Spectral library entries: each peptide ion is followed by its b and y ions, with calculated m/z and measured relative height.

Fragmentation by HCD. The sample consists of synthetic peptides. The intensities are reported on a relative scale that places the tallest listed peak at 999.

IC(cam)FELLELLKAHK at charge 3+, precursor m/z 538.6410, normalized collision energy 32
mz:147.113, relInt:130, annotation:y1;
mz:274.122, relInt:460, annotation:b2;
mz:284.172, relInt:150, annotation:y2;
mz:355.209, relInt:190, annotation:y3;
mz:419.761, relInt:40, annotation:y7++;
mz:421.190, relInt:20, annotation:b3;
mz:476.303, relInt:80, annotation:y8++;
mz:483.304, relInt:220, annotation:y4;
mz:532.845, relInt:280, annotation:y9++;
mz:550.233, relInt:230, annotation:b4;
mz:596.388, relInt:250, annotation:y5;
mz:597.366, relInt:270, annotation:y10++;
mz:663.317, relInt:150, annotation:b5;
mz:670.900, relInt:999, annotation:y11++;
mz:709.472, relInt:290, annotation:y6;
mz:750.916, relInt:889, annotation:y12++;
mz:776.401, relInt:20, annotation:b6;
mz:838.515, relInt:470, annotation:y7;
mz:905.444, relInt:80, annotation:b7;
mz:951.599, relInt:380, annotation:y8;
mz:1018.528, relInt:20, annotation:b8;
mz:1064.683, relInt:230, annotation:y9;
mz:1193.725, relInt:110, annotation:y10

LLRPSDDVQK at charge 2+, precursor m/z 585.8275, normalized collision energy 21
mz:147.113, relInt:569, annotation:y1;
mz:275.171, relInt:300, annotation:y2;
mz:374.240, relInt:889, annotation:y3;
mz:383.277, relInt:270, annotation:b3;
mz:448.745, relInt:150, annotation:b8++;
mz:489.267, relInt:569, annotation:y4;
mz:512.775, relInt:240, annotation:b9++;
mz:682.388, relInt:669, annotation:b6;
mz:788.378, relInt:270, annotation:y7;
mz:797.415, relInt:999, annotation:b7;
mz:896.484, relInt:759, annotation:b8;
mz:1024.542, relInt:849, annotation:b9

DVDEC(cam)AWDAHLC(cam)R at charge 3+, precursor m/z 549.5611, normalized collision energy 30
mz:175.119, relInt:170, annotation:y1;
mz:215.103, relInt:460, annotation:b2;
mz:293.150, relInt:40, annotation:y4++;
mz:328.668, relInt:50, annotation:y5++;
mz:330.130, relInt:150, annotation:b3;
mz:335.150, relInt:260, annotation:y2;
mz:386.182, relInt:80, annotation:y6++;
mz:448.234, relInt:300, annotation:y3;
mz:479.222, relInt:210, annotation:y7++;
mz:514.740, relInt:270, annotation:y8++;
mz:585.293, relInt:390, annotation:y4;
mz:594.755, relInt:619, annotation:y9++;
mz:656.330, relInt:509, annotation:y5;
mz:659.277, relInt:260, annotation:y10++;
mz:716.790, relInt:999, annotation:y11++;
mz:771.357, relInt:719, annotation:y6;
mz:957.436, relInt:689, annotation:y7;
mz:1028.473, relInt:360, annotation:y8;
mz:1188.504, relInt:110, annotation:y9

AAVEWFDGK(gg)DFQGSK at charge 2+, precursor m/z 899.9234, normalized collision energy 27
mz:143.081, relInt:80, annotation:b2;
mz:147.113, relInt:50, annotation:y1;
mz:234.145, relInt:50, annotation:y2;
mz:242.150, relInt:320, annotation:b3;
mz:291.166, relInt:270, annotation:y3;
mz:371.193, relInt:430, annotation:b4;
mz:419.225, relInt:100, annotation:y4;
mz:548.257, relInt:10, annotation:y9++;
mz:557.272, relInt:250, annotation:b5;
mz:566.293, relInt:230, annotation:y5;
mz:621.791, relInt:60, annotation:y10++;
mz:681.320, relInt:270, annotation:y6;
mz:704.340, relInt:100, annotation:b6;
mz:714.831, relInt:400, annotation:y11++;
mz:779.352, relInt:230, annotation:y12++;
mz:819.367, relInt:80, annotation:b7;
mz:828.886, relInt:210, annotation:y13++;
mz:864.405, relInt:60, annotation:y14++;
mz:876.389, relInt:20, annotation:b8;
mz:923.458, relInt:100, annotation:y7;
mz:980.480, relInt:599, annotation:y8;
mz:1095.506, relInt:839, annotation:y9;
mz:1118.526, relInt:70, annotation:b9;
mz:1233.553, relInt:50, annotation:b10;
mz:1242.575, relInt:999, annotation:y10;
mz:1428.654, relInt:579, annotation:y11;
mz:1508.680, relInt:50, annotation:b12;
mz:1557.697, relInt:190, annotation:y12;
mz:1656.765, relInt:20, annotation:y13

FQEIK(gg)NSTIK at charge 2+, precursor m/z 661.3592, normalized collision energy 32
mz:147.113, relInt:200, annotation:y1;
mz:260.197, relInt:60, annotation:y2;
mz:276.134, relInt:490, annotation:b2;
mz:361.245, relInt:60, annotation:y3;
mz:405.177, relInt:250, annotation:b3;
mz:448.277, relInt:120, annotation:y4;
mz:518.261, relInt:40, annotation:b4;
mz:562.320, relInt:290, annotation:y5;
mz:760.399, relInt:30, annotation:b5;
mz:804.457, relInt:480, annotation:y6;
mz:917.541, relInt:390, annotation:y7;
mz:1046.584, relInt:999, annotation:y8;
mz:1174.643, relInt:30, annotation:y9

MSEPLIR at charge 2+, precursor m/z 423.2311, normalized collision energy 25
mz:175.119, relInt:110, annotation:y1;
mz:219.080, relInt:190, annotation:b2;
mz:249.674, relInt:120, annotation:y4++;
mz:288.203, relInt:50, annotation:y2;
mz:348.122, relInt:40, annotation:b3;
mz:401.287, relInt:50, annotation:y3;
mz:498.340, relInt:999, annotation:y4;
mz:627.382, relInt:380, annotation:y5;
mz:714.414, relInt:979, annotation:y6

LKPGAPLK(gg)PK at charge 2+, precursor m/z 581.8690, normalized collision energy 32
mz:242.186, relInt:200, annotation:b2;
mz:244.166, relInt:130, annotation:y2;
mz:348.724, relInt:50, annotation:y5++;
mz:384.242, relInt:20, annotation:y6++;
mz:461.279, relInt:999, annotation:y8++;
mz:486.303, relInt:70, annotation:y3;
mz:525.327, relInt:120, annotation:y9++;
mz:564.350, relInt:20, annotation:b6;
mz:599.388, relInt:20, annotation:y4;
mz:696.440, relInt:390, annotation:y5;
mz:767.477, relInt:80, annotation:y6;
mz:824.499, relInt:170, annotation:y7;
mz:919.572, relInt:20, annotation:b8;
mz:921.552, relInt:949, annotation:y8

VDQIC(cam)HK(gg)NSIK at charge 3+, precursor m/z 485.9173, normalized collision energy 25
mz:147.113, relInt:20, annotation:y1;
mz:215.103, relInt:100, annotation:b2;
mz:343.161, relInt:30, annotation:b3;
mz:461.272, relInt:10, annotation:y4;
mz:500.753, relInt:90, annotation:y7++;
mz:557.295, relInt:120, annotation:y8++;
mz:621.325, relInt:280, annotation:y9++;
mz:678.838, relInt:999, annotation:y10++;
mz:703.410, relInt:20, annotation:y5;
mz:840.469, relInt:20, annotation:y6;
mz:1000.499, relInt:20, annotation:y7

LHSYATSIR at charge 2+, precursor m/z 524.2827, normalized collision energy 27
mz:175.119, relInt:30, annotation:y1;
mz:251.150, relInt:759, annotation:b2;
mz:338.182, relInt:100, annotation:b3;
mz:375.235, relInt:10, annotation:y3;
mz:467.741, relInt:619, annotation:y8++;
mz:476.283, relInt:40, annotation:y4;
mz:547.320, relInt:80, annotation:y5;
mz:572.283, relInt:10, annotation:b5;
mz:710.383, relInt:200, annotation:y6;
mz:797.415, relInt:999, annotation:y7;
mz:934.474, relInt:30, annotation:y8

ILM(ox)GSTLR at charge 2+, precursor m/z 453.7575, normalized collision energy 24
mz:175.119, relInt:30, annotation:y1;
mz:227.175, relInt:330, annotation:b2;
mz:340.673, relInt:220, annotation:y6++;
mz:374.211, relInt:110, annotation:b3;
mz:389.251, relInt:30, annotation:y3;
mz:397.215, relInt:549, annotation:y7++;
mz:476.283, relInt:40, annotation:y4;
mz:533.304, relInt:559, annotation:y5;
mz:680.340, relInt:999, annotation:y6;
mz:793.424, relInt:150, annotation:y7

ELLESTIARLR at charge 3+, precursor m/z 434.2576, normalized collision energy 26
mz:175.119, relInt:10, annotation:y1;
mz:243.134, relInt:110, annotation:b2;
mz:314.716, relInt:20, annotation:y5++;
mz:365.240, relInt:60, annotation:y6++;
mz:408.756, relInt:699, annotation:y7++;
mz:473.277, relInt:999, annotation:y8++;
mz:529.819, relInt:759, annotation:y9++;
mz:586.362, relInt:30, annotation:y10++

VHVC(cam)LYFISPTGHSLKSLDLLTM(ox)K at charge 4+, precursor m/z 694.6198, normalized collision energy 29
mz:147.113, relInt:125, annotation:y1;
mz:237.135, relInt:250, annotation:b2;
mz:294.148, relInt:104, annotation:y2;
mz:336.203, relInt:125, annotation:b3;
mz:386.694, relInt:62, annotation:b6++;
mz:395.196, relInt:208, annotation:y3;
mz:460.228, relInt:166, annotation:b7++;
mz:496.234, relInt:146, annotation:b4;
mz:508.280, relInt:83, annotation:y4;
mz:516.770, relInt:62, annotation:b8++;
mz:552.971, relInt:354, annotation:y15+++;
mz:560.286, relInt:125, annotation:b9++;
mz:581.982, relInt:208, annotation:y16+++;
mz:609.318, relInt:437, annotation:b5;
mz:621.364, relInt:166, annotation:y5;
mz:701.392, relInt:62, annotation:y12++;
mz:729.903, relInt:104, annotation:y13++;
mz:736.391, relInt:104, annotation:y6;
mz:772.381, relInt:770, annotation:b6;
mz:780.427, relInt:146, annotation:y14++;
mz:828.953, relInt:958, annotation:y15++;
mz:849.475, relInt:62, annotation:y7;
mz:872.469, relInt:999, annotation:y16++;
mz:919.449, relInt:770, annotation:b7;
mz:929.011, relInt:375, annotation:y17++;
mz:936.507, relInt:166, annotation:y8;
mz:1002.545, relInt:208, annotation:y18++;
mz:1032.534, relInt:146, annotation:b8;
mz:1119.566, relInt:62, annotation:b9;
mz:1140.619, relInt:62, annotation:y20++

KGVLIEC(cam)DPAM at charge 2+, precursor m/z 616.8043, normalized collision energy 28
mz:150.058, relInt:390, annotation:y1;
mz:221.095, relInt:50, annotation:y2;
mz:285.192, relInt:50, annotation:b3;
mz:318.148, relInt:460, annotation:y3;
mz:320.705, relInt:20, annotation:b6++;
mz:398.276, relInt:120, annotation:b4;
mz:433.175, relInt:70, annotation:y4;
mz:458.234, relInt:150, annotation:b8++;
mz:506.760, relInt:310, annotation:b9++;
mz:511.360, relInt:340, annotation:b5;
mz:542.279, relInt:40, annotation:b10++;
mz:593.206, relInt:30, annotation:y5;
mz:640.403, relInt:100, annotation:b6;
mz:722.248, relInt:40, annotation:y6;
mz:800.433, relInt:70, annotation:b7;
mz:835.332, relInt:20, annotation:y7;
mz:915.460, relInt:999, annotation:b8;
mz:1012.513, relInt:30, annotation:b9;
mz:1083.550, relInt:440, annotation:b10